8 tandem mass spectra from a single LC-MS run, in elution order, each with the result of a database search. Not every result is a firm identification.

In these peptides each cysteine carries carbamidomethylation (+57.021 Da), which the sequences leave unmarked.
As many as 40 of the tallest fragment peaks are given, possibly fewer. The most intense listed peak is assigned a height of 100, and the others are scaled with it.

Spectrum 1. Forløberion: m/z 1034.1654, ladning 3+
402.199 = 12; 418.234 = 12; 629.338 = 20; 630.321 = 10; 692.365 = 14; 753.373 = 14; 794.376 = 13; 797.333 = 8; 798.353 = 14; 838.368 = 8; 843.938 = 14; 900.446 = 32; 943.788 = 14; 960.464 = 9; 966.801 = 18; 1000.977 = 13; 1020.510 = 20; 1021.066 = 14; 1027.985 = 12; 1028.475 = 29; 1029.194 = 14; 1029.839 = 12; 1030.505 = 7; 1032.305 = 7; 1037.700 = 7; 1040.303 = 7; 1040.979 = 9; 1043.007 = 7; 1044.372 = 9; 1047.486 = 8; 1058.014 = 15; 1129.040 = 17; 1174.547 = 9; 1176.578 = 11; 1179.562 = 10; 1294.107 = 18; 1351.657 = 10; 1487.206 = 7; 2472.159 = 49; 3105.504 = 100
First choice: TTAQIHTNYRDGLDVNSNNAATNPNGVN(+0.98)K
Confidence in the match: possible
Alternative assignments: TTAQIHTNYRDGLDVNSNNAATNPN(+0.98)GVNK [unlikely]; TTAQIHTNYRDGLDVNSNNAATNPNGVNK via the M+1 peak [unlikely]
Fragment ions for the first candidate: 418.234: y(4)+; 629.338: y(6)+; 1174.547: y(22)++; 966.801: y(27)+++; 402.199: b(4)+; 1030.505: b(9)+; 900.446: b(16)++; 1000.977: b(18)++; 1058.014: b(19)++; 1129.040: b(21)++; 1179.562: b(22)++; 2472.159: b(23)+; 1028.475: precursor-NH3+++

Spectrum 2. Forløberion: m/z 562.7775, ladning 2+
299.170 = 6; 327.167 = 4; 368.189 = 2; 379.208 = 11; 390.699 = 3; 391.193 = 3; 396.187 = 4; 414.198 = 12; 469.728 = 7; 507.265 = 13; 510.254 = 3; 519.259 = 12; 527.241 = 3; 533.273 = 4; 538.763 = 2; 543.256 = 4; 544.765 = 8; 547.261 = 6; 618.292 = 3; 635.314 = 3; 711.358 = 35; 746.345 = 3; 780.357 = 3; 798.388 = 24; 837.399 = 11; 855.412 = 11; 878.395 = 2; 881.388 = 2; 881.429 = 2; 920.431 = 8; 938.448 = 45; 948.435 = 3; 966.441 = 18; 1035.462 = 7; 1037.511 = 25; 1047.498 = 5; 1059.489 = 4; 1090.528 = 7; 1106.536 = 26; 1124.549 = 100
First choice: SVT(-18.01)GSFGQGFR
Confidence in the match: probable
Alternative assignments: none
Molecular formula: C50H73N15O15; Theoretical neutral mass: 1123.5411 Da
Fragment ions: 379.208: y(3)+; 507.265: y(4)+; 711.358: y(6)+; 798.388: y(7)+; 855.412: y(8)+; 938.448: y(9)+; 469.728: y(9)++; 1037.511: y(10)+; 519.259: y(10)++; 327.167: b(4)+; 414.198: b(5)+; 618.292: b(7)+; 746.345: b(8)+; 547.261: y(5)-NH3+; 837.399: y(8)-H2O+; 920.431: y(9)-H2O+; 510.254: y(10)-H2O++; 396.187: b(5)-H2O+; 543.256: b(6)-H2O+; 299.170: a(4)+; 1124.549: precursor+

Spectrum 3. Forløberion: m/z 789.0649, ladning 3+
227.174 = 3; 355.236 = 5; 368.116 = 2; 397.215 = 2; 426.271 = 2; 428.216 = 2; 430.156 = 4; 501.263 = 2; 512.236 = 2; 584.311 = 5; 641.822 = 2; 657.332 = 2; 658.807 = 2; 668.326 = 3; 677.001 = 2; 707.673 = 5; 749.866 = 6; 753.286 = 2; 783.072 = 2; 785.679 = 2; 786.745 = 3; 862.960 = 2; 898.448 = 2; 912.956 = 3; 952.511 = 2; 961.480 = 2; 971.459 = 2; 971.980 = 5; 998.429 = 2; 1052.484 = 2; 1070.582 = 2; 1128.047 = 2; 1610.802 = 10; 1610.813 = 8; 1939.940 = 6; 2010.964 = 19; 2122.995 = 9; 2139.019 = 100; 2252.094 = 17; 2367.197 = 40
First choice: LLQADDVITNN(+0.98)GKTVNGVDYSK
Confidence in the match: probable
Alternative assignments: LLQADDVITNNGKTVN(+0.98)GVDYSK [unlikely]
Positional isomers that this scan does not fully resolve.
Molecular formula: C101H165N27O38; Theoretical neutral mass: 2364.1809 Da
Fragment ions for the first candidate: 397.215: y(3)+; 512.236: y(4)+; 668.326: y(6)+; 584.311: y(11)++; 641.822: y(12)++; 1610.802: y(15)+; 912.956: y(17)++; 1939.940: y(18)+; 2010.964: y(19)+; 2139.019: y(20)+; 2252.094: y(21)+; 227.174: b(2)+; 355.236: b(3)+; 426.271: b(4)+; 952.511: b(9)-NH3+; 783.072: precursor-H2O+++; 428.216: int LQAD; 430.156: int QADD

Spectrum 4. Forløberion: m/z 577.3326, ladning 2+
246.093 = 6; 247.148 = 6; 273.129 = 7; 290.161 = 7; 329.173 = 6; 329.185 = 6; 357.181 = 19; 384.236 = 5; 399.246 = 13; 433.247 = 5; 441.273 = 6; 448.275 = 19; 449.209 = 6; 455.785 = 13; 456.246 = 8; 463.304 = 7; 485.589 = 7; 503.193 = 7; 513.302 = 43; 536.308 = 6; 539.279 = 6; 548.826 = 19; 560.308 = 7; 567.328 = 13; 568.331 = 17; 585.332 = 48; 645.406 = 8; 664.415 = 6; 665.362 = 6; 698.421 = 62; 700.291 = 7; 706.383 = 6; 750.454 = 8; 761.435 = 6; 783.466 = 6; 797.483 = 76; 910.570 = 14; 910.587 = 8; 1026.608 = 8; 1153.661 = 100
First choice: GADIVIHSLTK
Confidence in the match: confident
Alternative assignments: none
Molecular formula: C51H88N14O16; Theoretical neutral mass: 1152.6503 Da
Fragment ions: 448.275: y(4)+; 585.332: y(5)+; 698.421: y(6)+; 797.483: y(7)+; 399.246: y(7)++; 910.570: y(8)+; 455.785: y(8)++; 513.302: y(9)++; 548.826: y(10)++; 357.181: b(4)+; 456.246: b(5)+; 706.383: b(7)+; 567.328: y(5)-H2O+; 568.331: precursor-H2O++; 1153.661: precursor+; 441.273: int DIVI; 463.304: int IVIH

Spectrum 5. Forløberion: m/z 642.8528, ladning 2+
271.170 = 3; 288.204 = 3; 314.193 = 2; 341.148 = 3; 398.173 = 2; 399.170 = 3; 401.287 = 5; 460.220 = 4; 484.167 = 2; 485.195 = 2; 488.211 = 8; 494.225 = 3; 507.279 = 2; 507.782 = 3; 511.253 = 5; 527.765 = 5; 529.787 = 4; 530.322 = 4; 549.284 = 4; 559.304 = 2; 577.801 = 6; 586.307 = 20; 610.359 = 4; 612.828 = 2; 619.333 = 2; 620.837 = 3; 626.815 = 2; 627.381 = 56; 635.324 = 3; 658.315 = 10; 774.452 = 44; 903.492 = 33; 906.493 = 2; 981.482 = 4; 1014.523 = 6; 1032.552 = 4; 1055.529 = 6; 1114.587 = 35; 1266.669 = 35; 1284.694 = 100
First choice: LGT(-18.01)QEFPEILR
Confidence in the match: probable
Alternative assignments: none
Molecular formula: C59H93N15O17; Theoretical neutral mass: 1283.6874 Da
Fragment ions: 288.204: y(2)+; 401.287: y(3)+; 530.322: y(4)+; 627.381: y(5)+; 314.193: y(5)++; 774.452: y(6)+; 903.492: y(7)+; 1114.587: y(9)+; 586.307: y(10)++; 511.253: b(5)+; 658.315: b(6)+; 610.359: y(5)-NH3+; 1014.523: y(8)-NH3+; 507.279: y(8)-H2O++; 549.284: y(9)-NH3++; 577.801: y(10)-NH3++; 494.225: b(5)-NH3+; 1284.694: precursor+; 488.211: int T(-18.01)QEF; 507.782: y(8)-H2O++ M+1

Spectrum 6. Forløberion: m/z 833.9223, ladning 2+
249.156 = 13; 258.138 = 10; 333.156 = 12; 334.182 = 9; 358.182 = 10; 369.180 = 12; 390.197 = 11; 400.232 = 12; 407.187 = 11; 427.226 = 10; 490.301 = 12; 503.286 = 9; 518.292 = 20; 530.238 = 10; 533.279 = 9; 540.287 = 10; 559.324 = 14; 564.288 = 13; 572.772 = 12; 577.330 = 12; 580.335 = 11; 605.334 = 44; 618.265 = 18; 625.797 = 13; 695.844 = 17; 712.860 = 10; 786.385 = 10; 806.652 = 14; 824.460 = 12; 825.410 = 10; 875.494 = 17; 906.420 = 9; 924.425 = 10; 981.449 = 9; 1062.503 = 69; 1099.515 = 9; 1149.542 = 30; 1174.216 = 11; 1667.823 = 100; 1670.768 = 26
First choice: none found

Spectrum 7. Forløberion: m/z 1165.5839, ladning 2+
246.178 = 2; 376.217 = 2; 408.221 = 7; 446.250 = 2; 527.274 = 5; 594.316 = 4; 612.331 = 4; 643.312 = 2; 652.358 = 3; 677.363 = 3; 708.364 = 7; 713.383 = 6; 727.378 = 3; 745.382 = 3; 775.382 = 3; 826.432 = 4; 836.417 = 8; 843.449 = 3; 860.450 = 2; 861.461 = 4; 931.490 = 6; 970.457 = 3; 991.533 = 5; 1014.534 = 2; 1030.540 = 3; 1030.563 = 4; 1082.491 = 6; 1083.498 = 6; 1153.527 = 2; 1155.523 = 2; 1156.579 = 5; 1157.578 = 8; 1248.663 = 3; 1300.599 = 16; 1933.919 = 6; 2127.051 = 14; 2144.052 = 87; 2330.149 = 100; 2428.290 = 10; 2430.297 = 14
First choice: SVPLSQTFAVFADMGAGFQTQK
Confidence in the match: confident
Alternative assignments: none
Molecular formula: C105H160N26O32S; Theoretical neutral mass: 2329.1413 Da
Fragment ions: 376.217: y(3)+; 708.364: y(6)+; 836.417: y(8)+; 1082.491: y(10)+; 1153.527: y(11)+; 1300.599: y(12)+; 1933.919: y(18)+; 2144.052: y(20)+; 612.331: b(6)+; 713.383: b(7)+; 860.450: b(8)+; 931.490: b(9)+; 1030.563: b(10)+; 1248.663: b(12)+; 2127.051: y(20)-NH3+; 594.316: b(6)-H2O+; 1156.579: precursor-H2O++; 2330.149: precursor+; 1083.498: y(10)+ M+1

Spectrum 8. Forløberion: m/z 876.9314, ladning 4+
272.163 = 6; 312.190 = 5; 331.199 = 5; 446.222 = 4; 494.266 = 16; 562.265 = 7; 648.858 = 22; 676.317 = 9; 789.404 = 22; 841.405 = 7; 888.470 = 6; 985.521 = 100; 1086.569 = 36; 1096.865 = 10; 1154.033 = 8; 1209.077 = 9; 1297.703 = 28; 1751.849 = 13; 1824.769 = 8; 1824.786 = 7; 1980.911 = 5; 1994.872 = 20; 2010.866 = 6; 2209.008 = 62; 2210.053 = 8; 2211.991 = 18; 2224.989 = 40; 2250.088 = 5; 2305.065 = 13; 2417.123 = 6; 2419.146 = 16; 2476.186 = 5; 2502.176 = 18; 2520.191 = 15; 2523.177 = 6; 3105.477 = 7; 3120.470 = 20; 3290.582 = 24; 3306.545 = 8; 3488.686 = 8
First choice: TIGIGNTNDEFGGPLASAINLDPLTPVIETDPSK, carrying a calcium ion in place of two protons (+37.947 Da) at an undetermined site
Confidence in the match: possible
Alternative assignments: none
Fragment ions: 331.199: y(3)+; 446.222: y(4)+; 676.317: y(6)+; 789.404: y(7)+; 888.470: y(8)+; 985.521: y(9)+; 1086.569: y(10)+; 648.858: y(12)++; 3120.470: y(30)+; 3290.582: y(32)+; 272.163: b(3)+; 2209.008: b(22)+; 2419.146: b(24)+; 2520.191: b(25)+; 2502.176: b(25)-H2O+; 312.190: int PLT

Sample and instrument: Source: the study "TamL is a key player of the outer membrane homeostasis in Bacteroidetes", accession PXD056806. The sample comes from Flavobacterium johnsoniae. Sample details: medium: CYE medium. The digestion used trypsin. Acquisition was done on timsTOF Pro.